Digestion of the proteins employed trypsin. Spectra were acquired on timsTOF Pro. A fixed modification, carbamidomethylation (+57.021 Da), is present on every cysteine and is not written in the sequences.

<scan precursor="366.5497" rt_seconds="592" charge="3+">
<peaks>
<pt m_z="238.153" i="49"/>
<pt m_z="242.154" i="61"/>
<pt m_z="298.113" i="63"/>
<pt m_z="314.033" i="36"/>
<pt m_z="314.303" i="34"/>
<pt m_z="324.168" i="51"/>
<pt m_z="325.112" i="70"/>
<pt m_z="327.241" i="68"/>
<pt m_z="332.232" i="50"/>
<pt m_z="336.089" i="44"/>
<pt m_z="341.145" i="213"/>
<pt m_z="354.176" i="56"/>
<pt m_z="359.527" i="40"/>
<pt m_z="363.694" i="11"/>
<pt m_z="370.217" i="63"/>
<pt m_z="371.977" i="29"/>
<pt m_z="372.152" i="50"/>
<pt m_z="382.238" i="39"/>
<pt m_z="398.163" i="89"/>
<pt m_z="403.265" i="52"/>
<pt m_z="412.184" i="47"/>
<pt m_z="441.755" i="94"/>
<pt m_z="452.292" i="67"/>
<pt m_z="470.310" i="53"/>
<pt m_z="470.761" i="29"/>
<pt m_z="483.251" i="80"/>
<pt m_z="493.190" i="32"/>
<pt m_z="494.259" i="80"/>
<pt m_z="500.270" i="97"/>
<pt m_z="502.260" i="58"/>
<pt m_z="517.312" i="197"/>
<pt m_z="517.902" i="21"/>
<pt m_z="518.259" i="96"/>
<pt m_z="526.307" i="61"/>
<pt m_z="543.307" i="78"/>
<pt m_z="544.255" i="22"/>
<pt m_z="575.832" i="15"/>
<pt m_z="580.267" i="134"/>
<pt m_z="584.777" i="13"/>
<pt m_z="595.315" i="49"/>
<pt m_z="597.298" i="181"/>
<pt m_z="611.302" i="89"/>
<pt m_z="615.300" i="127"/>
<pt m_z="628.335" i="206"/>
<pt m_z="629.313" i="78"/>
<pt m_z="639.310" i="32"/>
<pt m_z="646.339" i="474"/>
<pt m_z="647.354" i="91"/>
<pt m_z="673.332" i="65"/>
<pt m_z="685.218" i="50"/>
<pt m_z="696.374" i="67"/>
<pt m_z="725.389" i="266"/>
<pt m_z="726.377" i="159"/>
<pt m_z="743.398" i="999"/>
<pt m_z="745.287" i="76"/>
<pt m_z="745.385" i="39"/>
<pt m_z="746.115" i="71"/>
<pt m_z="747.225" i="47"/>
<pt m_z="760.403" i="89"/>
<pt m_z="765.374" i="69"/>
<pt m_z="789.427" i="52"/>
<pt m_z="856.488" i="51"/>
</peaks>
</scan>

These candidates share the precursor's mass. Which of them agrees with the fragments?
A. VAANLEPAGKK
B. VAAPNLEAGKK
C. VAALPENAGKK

Choice C, VAALPENAGKK.

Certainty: almost certain
Matched peaks: 332.232 [y3], 403.265 [y4], 517.312 [y5], 646.339 [y6], 743.398 [y7], 856.488 [y8], 242.154 [b3], 452.292 [b5], 628.335 [y6-H2O], 629.313 [y6-NH3], 725.389 [y7-H2O], 726.377 [y7-NH3], 363.694 [y7-NH3++], 341.145 [PEN internal], 372.152 [ENAG internal], 412.184 [PENA internal], 597.298 [PENAGK internal]